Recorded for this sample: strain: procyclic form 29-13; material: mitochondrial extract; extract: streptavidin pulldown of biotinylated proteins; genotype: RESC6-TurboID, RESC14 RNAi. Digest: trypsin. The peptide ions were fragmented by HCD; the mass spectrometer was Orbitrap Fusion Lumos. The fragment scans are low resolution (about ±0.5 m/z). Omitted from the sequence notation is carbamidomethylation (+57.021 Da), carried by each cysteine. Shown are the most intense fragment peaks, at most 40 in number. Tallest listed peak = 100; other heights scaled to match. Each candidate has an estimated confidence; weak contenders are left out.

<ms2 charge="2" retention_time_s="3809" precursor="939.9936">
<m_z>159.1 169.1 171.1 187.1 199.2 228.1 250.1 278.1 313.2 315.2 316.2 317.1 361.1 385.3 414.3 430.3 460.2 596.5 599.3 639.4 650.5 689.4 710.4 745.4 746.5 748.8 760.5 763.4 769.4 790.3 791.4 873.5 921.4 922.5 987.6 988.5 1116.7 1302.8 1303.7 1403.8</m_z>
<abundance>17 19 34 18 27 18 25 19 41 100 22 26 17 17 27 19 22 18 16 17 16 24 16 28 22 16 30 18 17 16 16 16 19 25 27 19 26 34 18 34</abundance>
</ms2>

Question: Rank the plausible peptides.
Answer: VVNYTWENLAFQVPAK (99%)

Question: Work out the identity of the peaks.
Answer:
m/z 159.1: immonium W
m/z 171.1: a2
m/z 199.2: b2
m/z 313.2: b3
m/z 315.2: y3
m/z 414.3: y4
m/z 689.4: y6
m/z 745.4: b6-H2O
m/z 760.5: y7
m/z 763.4: b6
m/z 873.5: y8
m/z 987.6: y9
m/z 1116.7: y10
m/z 1302.8: y11
m/z 1303.7: y11 isotope
m/z 1403.8: y12